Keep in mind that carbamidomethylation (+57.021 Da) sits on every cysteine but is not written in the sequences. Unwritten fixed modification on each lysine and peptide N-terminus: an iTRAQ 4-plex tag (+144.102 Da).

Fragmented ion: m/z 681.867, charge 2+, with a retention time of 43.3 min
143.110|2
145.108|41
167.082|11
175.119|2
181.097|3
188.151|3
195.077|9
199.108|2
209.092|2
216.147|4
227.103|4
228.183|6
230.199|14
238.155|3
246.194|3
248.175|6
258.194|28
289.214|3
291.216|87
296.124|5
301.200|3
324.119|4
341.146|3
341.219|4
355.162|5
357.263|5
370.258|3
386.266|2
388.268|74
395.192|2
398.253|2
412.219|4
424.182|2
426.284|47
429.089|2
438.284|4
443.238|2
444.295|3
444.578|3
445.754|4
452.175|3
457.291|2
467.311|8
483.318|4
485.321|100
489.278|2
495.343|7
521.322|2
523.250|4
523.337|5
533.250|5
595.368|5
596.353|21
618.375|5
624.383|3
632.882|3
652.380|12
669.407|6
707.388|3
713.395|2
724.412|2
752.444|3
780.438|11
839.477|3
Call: LVS[+79.9663]PEQPPK
Probability correct: 99%
Monoisotopic mass: 1361.7200 Da | Backbone bonds with an ion: 6 of 8 | Measured neutral mass: 1361.719 Da
Fragment annotation: {"whole tag": 145.108, "int(PE-CO)": 199.108, "int(PE-H2O)": 209.092, "int(PE)": 227.103, "a1": 230.199, "b1": 258.194, "y1": 291.216, "int(PEQ)": 355.162, "b2": 357.263, "y2-H2O": 370.258, "y2": 388.268, "b3-H3PO4": 426.284, "y3-H2O": 467.311, "y3": 485.321, "b4-H3PO4": 523.337, "y4-H2O": 595.368, "y4-NH3": 596.353, "prec-H3PO4++": 632.882, "b5-H3PO4": 652.380, "y5-H2O": 724.412, "b6-H3PO4": 780.438, "y6": 839.477}

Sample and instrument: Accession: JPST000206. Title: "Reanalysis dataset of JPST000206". The material is from Homo sapiens. IMAC phosphopeptide enrichment, iTRAQ labelling (metastatic 116/117, parent 114/115), SCX fractionation, reversed-phase LC-MS/MS on LTQ Orbitrap Velos with HCD or CID fragmentation. Conditions of this sample: strain: HCT116; material: cells; extract: IMAC phosphopeptide enrichment; itraq mix: metastatic clone (116, 117) and non-metastatic parent clone (114, 115). Digestion protease: trypsin. The mass spectrometer was LTQ Orbitrap Velos.